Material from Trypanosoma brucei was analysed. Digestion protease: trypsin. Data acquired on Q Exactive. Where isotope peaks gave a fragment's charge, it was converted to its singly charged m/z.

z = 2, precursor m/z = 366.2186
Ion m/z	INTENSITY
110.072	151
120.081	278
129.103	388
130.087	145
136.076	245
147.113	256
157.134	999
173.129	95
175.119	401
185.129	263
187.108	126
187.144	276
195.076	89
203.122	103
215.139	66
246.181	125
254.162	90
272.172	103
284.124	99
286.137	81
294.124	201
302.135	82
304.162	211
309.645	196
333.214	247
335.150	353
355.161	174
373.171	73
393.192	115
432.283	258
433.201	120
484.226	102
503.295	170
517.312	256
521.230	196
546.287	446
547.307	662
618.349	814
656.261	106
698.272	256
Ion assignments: 147.11 -> y1, 246.18 -> y2, 333.21 -> y3, 432.28 -> y4, 547.31 -> y5, 618.35 -> y6, 185.13 -> b2, 129.10 -> y1-H2O, 130.09 -> y1-NH3, 157.13 -> a2, 187.11 -> internal-VS, 284.12 -> internal-DVS-H2O, 302.14 -> internal-DVS, 373.17 -> internal-ADVS
ID: LADVSVK
Estimated probability: 99%
Mods: none
Intensity explained: 48%
Cleavages seen: 6 of 6
Source protein: Uncharacterized protein (Tb10.389.0720, Q388W4)
Position in protein: 567-573
Species: Trypanosoma brucei
Measured neutral mass: 730.423 Da
Order not fixed by the main ion series: none